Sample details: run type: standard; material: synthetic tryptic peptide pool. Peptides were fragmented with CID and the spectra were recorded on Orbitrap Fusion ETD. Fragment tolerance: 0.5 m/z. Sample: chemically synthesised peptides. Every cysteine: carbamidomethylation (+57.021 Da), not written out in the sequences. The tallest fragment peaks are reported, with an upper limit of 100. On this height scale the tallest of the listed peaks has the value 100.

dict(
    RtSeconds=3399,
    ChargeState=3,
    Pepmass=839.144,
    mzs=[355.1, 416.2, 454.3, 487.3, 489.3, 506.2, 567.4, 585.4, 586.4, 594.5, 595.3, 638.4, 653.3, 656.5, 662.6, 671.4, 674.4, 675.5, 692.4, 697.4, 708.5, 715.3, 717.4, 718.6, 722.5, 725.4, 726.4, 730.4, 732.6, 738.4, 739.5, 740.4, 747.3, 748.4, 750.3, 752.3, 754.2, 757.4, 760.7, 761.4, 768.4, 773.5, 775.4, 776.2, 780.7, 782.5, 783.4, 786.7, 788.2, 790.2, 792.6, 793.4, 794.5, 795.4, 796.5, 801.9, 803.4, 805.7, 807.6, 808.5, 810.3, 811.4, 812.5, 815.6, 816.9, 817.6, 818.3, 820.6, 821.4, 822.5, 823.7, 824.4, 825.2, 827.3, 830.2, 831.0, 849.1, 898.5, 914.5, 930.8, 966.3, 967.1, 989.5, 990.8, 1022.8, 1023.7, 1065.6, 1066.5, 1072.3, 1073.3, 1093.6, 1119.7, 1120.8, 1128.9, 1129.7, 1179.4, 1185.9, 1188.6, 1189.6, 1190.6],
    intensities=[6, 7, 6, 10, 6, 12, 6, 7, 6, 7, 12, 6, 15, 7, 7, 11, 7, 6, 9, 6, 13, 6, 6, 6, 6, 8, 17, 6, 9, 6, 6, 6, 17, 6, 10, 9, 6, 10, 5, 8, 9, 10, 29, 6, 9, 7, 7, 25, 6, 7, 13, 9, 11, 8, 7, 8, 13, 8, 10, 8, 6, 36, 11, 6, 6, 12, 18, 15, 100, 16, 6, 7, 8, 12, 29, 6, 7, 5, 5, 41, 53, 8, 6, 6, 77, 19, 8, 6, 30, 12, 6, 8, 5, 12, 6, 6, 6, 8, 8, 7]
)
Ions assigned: 773.5 is y7, 662.6 is y11^2, 792.6 is y13^2 +M[Oxidation]L, 849.1 is y14^2 +L, 930.8 is y15^2 +Y, 966.3 is y16^2 +A, 1022.8 is y17^2 +L, 1072.3 is y18^2 +V, 786.7 is y20^3 +TL, 585.4 is b6, 656.5 is b7 +A, 815.6 is b14^2, 454.3 is b5-18, 567.4 is b6-18, 653.3 is b17^3 or y11-18^2, 1119.7 is b20-18^2 or y19-18^2, 1128.9 is y19^2 or b20^2
Putative peptide: SATLVLAYLM[Oxidation]LYHHLTLVEAIK (confidence 90%)
Cleavages seen: 10 of 21
Measured neutral mass: 2514.410 Da
Order not fixed by the main ion series: S1-A2, T3-L4, M10-L11, Y12-H14, T16-K22